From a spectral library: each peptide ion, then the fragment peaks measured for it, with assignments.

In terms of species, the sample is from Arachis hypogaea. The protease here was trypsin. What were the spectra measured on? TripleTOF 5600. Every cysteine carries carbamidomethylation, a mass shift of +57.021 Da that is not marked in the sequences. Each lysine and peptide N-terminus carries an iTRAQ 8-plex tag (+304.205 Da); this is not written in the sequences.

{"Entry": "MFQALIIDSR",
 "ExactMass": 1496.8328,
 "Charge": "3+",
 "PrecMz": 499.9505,
 "peaks": {"129.104": 11, "141.099": 14, "143.099": 11, "145.105": 16, "147.116": 11, "149.119": 10, "157.136": 10, "158.094": [13, "y1-17"], "175.117": [19, "y1"], "183.150": 10, "199.178": 10, "201.123": 12, "201.181": 41, "205.189": 11, "211.108": 11, "211.147": 11, "215.112": 24, "217.085": 11, "219.188": 11, "245.078": 15, "245.123": [11, "y2-17"], "262.150": [100, "y2"], "276.131": 11, "304.226": 12, "305.206": 23, "305.207": 10, "326.171": 59, "344.144": 23, "377.180": [21, "y3"], "383.203": 11, "408.261": [20, "a1"], "411.252": 10, "434.251": 69, "436.241": 71, "436.259": [75, "b1"], "451.320": 91, "490.255": [34, "y4"], "524.347": 12, "538.347": 15, "553.327": 18, "564.408": 29, "581.318": 53, "581.347": 12, "583.305": 25, "600.346": 12, "603.350": [42, "y5"], "624.365": 16, "635.402": 17, "651.369": 10, "652.339": 14, "652.363": 22, "652.385": 16, "653.364": 25, "711.379": [43, "b3"], "716.433": [31, "y6"], "732.450": 21, "732.466": 21, "765.433": 31, "765.463": 17, "782.406": [31, "b4"], "787.457": [23, "y7"], "864.533": 11, "979.556": 18, "1108.570": 13}}
Estimated confidence: firm

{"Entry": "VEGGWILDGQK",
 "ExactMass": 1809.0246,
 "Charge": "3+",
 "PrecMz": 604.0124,
 "peaks": {"110.073": 4, "130.065": 21, "132.080": 10, "136.075": 4, "141.090": 11, "141.102": 7, "143.102": 18, "145.103": 20, "147.107": 12, "159.091": [65, "Imm-W"], "163.111": 5, "173.054": [4, "internal DG"], "186.088": [4, "internal GQ"], "187.087": 11, "201.123": [7, "internal LD-28"], "201.182": 43, "203.182": 14, "205.187": 5, "215.119": 6, "219.192": 25, "221.193": 11, "229.116": [7, "internal LD"], "233.130": 4, "244.109": [6, "internal GW"], "285.155": 4, "305.208": 22, "344.171": 5, "376.285": [14, "a1"], "401.190": 5, "404.277": [65, "b1"], "405.297": 4, "451.316": [52, "y1"], "505.326": [5, "a2"], "533.318": [32, "b2"], "561.361": [4, "y2-18"], "562.346": [7, "a3"], "579.372": [6, "y2"], "590.333": 15, "590.360": 10, "619.354": 9, "619.378": [7, "y3-17"], "636.390": [21, "y3"], "636.411": 11, "636.434": 4, "638.358": 4, "647.363": [100, "b4"], "648.350": 13, "704.384": 10, "734.394": [6, "y4-17"], "751.422": [31, "y4"], "752.404": 5, "789.451": 5, "789.483": 6, "805.448": [70, "a5"], "805.461": 6, "817.463": 7, "832.450": 4, "833.445": [95, "b5"], "835.429": 4, "864.479": 8, "864.506": [9, "y5"], "864.524": 9, "946.504": 12, "946.537": [19, "b6"]}}
Estimated confidence: firm

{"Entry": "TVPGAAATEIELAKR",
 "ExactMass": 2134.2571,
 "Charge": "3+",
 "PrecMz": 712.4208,
 "peaks": {"110.071": 46, "136.075": 33, "141.098": 33, "143.104": 46, "145.112": 24, "147.108": 26, "155.081": 30, "159.108": 26, "162.089": 26, "163.095": 22, "163.108": 28, "165.117": 28, "173.119": 24, "175.117": [57, "y1"], "201.181": 100, "203.182": 41, "219.192": 59, "226.115": [35, "internal PGA"], "269.161": 22, "297.154": [30, "internal PGAA"], "305.201": 29, "305.220": 24, "323.220": 26, "340.190": 19, "362.220": 33, "362.235": 35, "368.190": [19, "internal PGAAA"], "369.181": 21, "388.250": 78, "406.254": [49, "b1"], "406.279": 33, "419.262": 39, "420.237": 38, "433.293": 20, "451.311": 59, "461.307": 17, "477.324": [24, "a2"], "487.300": 24, "487.325": [32, "b2-18"], "505.312": 46, "505.330": [46, "b2"], "505.343": 41, "522.352": 20, "549.276": 24, "564.387": 21, "598.283": 24, "631.413": 19, "703.438": 18, "706.418": [17, "precursor-18^3+"], "791.535": [24, "y4"], "815.958": [35, "y13^2+"], "840.427": 22, "916.548": 28, "920.567": [22, "y5"], "959.570": 18, "1033.662": [35, "y6"], "1033.700": 22, "1102.604": [18, "b9"], "1162.732": [17, "y7"], "1263.735": [47, "y8"], "1334.819": [26, "y9"], "1630.950": [70, "y13"], "1630.993": 30, "1977.111": 18}}
Estimated confidence: firm

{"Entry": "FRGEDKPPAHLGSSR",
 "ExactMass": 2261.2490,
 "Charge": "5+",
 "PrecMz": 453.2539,
 "peaks": {"106.064": 9, "110.070": [100, "Imm-H"], "130.061": 11, "138.035": 14, "140.052": 8, "141.101": 11, "143.098": 13, "145.102": 21, "147.107": 9, "153.107": 28, "157.091": 10, "158.089": 13, "159.103": 9, "163.093": 11, "163.116": 9, "165.116": 8, "175.117": [16, "y1"], "188.152": 8, "201.180": 30, "203.185": 15, "205.188": 10, "209.107": 11, "219.189": 13, "221.195": 11, "227.119": 8, "245.126": [9, "y2-17"], "251.139": [9, "y5-18^2+"], "305.214": [21, "intact tag"], "323.220": 20, "332.161": [9, "y3-17"], "388.276": 6, "389.175": [8, "y4-17"], "406.202": [37, "y4"], "406.237": 10, "407.222": 7, "419.254": 6, "420.231": 9, "451.324": 19, "455.225": 17, "480.278": [14, "b7^3+"], "489.272": 8, "503.291": 6, "512.640": [6, "b8^3+"], "519.302": [37, "y5"], "526.973": 8, "527.319": 8, "529.251": 6, "591.346": [10, "b2-17"], "602.367": 7, "605.345": 7, "621.323": 7, "651.337": 8, "674.297": 6, "727.391": [6, "y7"], "794.461": [6, "b4"], "824.452": [7, "y8"], "909.477": [12, "b5"], "909.483": 34, "1037.546": 9, "1101.592": 8, "1341.754": 12, "1341.788": [31, "b6"], "1606.908": [33, "b9"], "1713.946": 6}}
Estimated confidence: firm

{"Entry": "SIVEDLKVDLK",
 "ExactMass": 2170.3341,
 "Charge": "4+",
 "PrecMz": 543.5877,
 "peaks": {"129.101": 6, "136.075": 10, "139.085": 5, "141.090": 11, "141.099": 14, "143.100": 27, "143.110": 5, "145.104": 29, "147.109": 19, "153.106": 11, "159.102": 6, "161.113": 5, "163.109": 7, "170.098": 7, "188.112": 9, "201.123": [18, "internal VE-28"], "201.183": 75, "203.183": 28, "205.188": 6, "215.102": [5, "internal VD"], "215.122": 8, "219.192": 46, "221.193": 15, "223.200": 5, "227.067": [7, "internal ED-18"], "229.118": [7, "internal VE"], "233.133": 7, "245.077": [8, "internal ED"], "285.134": 5, "305.210": [37, "intact tag"], "344.145": [12, "internal VED"], "362.235": 12, "364.255": [6, "a1"], "373.240": 6, "374.231": 59, "388.246": 9, "388.280": 13, "391.248": 7, "392.244": [100, "b1"], "393.241": 5, "418.283": 6, "418.307": 5, "451.315": [59, "y1"], "459.317": 8, "461.293": 8, "461.315": 5, "477.332": [21, "a2"], "487.295": 7, "487.318": [32, "b2-18"], "505.329": [89, "b2"], "564.397": [31, "y2"], "604.398": [37, "b3"], "661.418": [5, "y3-18"], "679.400": 9, "679.434": [29, "y3"], "697.422": [14, "b7^2+"], "733.431": [7, "b4"], "778.494": [10, "y4"], "790.465": 5, "848.433": 9, "848.469": [48, "b5"], "978.556": 6, "1210.788": [10, "y5"], "1323.887": [6, "y6"]}}
Estimated confidence: firm

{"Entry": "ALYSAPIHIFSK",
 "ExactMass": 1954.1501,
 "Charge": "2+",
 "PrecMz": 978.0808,
 "peaks": {"110.071": [5, "Imm-H"], "141.096": 4, "143.102": 6, "145.104": 5, "175.119": 5, "201.179": 12, "203.182": 4, "219.191": 14, "305.205": 5, "323.220": 3, "361.214": 7, "361.233": 3, "376.248": [34, "b1"], "447.317": 3, "451.322": [9, "y1"], "475.316": 9, "487.331": 3, "489.324": [6, "b2"], "533.285": 4, "588.406": 7, "651.409": 3, "651.436": 4, "652.383": [5, "y9^2+"], "685.436": 7, "699.367": 4, "721.404": 3, "766.448": 4, "782.449": 3, "792.394": 3, "798.499": [4, "y4"], "810.467": [10, "b5"], "814.401": 9, "834.457": 8, "865.529": 3, "878.404": 7, "906.481": 7, "945.504": 23, "945.976": 6, "948.532": 3, "1020.576": 3, "1056.518": 5, "1056.552": 3, "1076.591": 8, "1077.571": 3, "1077.620": 3, "1120.562": 5, "1145.679": [7, "y7"], "1157.671": [5, "b8"], "1303.763": [5, "y9"], "1415.722": 4, "1466.766": 3, "1466.828": [3, "y10"], "1468.875": 4, "1469.809": 3, "1479.700": 4, "1480.788": 5, "1498.796": 4, "1594.815": 3, "1710.998": 4, "1809.998": 3, "1891.057": 12, "1954.994": 23, "1955.136": 100, "2154.175": 5}}
Estimated confidence: firm